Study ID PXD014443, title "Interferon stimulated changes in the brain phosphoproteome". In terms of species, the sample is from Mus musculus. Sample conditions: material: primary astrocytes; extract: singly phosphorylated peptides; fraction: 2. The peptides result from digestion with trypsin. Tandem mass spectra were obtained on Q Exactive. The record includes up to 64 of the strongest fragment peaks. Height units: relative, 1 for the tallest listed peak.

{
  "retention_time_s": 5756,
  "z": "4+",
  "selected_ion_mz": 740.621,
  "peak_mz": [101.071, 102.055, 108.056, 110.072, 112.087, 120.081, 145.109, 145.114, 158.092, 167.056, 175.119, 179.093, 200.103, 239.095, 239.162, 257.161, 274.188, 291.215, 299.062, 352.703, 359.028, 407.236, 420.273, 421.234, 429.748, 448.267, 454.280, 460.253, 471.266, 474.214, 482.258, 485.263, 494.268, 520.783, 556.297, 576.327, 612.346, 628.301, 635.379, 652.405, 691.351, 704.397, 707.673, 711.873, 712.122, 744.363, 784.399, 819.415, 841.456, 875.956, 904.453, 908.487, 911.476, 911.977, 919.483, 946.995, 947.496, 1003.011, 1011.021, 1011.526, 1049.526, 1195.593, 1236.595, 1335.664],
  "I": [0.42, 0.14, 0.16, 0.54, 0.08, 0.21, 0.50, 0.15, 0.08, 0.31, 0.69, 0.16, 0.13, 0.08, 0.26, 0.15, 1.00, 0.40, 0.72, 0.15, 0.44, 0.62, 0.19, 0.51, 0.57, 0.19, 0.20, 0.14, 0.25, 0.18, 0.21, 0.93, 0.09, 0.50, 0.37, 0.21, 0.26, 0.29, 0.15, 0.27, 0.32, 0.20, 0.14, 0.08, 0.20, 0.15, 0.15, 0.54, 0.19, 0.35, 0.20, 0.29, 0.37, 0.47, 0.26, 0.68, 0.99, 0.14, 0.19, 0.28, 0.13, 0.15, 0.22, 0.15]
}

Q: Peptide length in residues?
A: It has 24 residues.

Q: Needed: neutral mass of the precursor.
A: Taking the proton mass 1.00728 off the m/z and then multiplying by 4 gives 2958.455 Da.

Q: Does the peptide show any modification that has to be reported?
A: Yes, it bears an iTRAQ 4-plex tag on the N-terminus, an iTRAQ 4-plex tag on K1 and phosphorylation on S4.

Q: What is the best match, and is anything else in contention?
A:
* [+144.1021]-K[+144.1021]SMS[+79.9663]HQAAIASQRFEGTTSLGEVR (strong, 90%)
* [+144.1021]-K[+144.1021]S[+79.9663]MSHQAAIASQRFEGTTSLGEVR (very weak, 5%)
Positional isomers that this scan does not fully resolve.

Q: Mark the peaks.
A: 175.119 y(1), 274.188 y(2), 460.253 y(4), 919.483 y(9), 1195.593 y(11), 819.415 y(15) 2+, 875.956 y(16) 2+, 911.476 y(17) 2+, 946.995 y(18) 2+, 1011.021 y(19) 2+, 635.379 b(3), 158.092 y(1)-NH3, 257.161 y(2)-NH3, 704.397 b(4)-H3PO4, 352.703 b(4)-H3PO4 2+, 841.456 b(5)-H3PO4, 421.234 b(5)-H3PO4 2+, 485.263 b(6)-H3PO4 2+, 520.783 b(7)-H3PO4 2+, 556.297 b(8)-H3PO4 2+, 200.103 internal QA, 101.071 imm. Q, 102.055 imm. E, 110.072 imm. H, 112.087 imm. R-NH3, 120.081 imm. F, 145.109 intact tag, 911.977 y(17) 2+ isotope, 947.496 y(18) 2+ isotope, 1011.526 y(19) 2+ isotope

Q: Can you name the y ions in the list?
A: y1, y2, y4, y9, y11, y15, y16, y17, y18 and y19.

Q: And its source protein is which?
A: Vacuolar protein sorting-associated protein 26B (Vps26b, Q8C0E2), residues 301 to 324.

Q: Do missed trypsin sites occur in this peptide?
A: Missed cleavage count: 2; located after K1 and R13.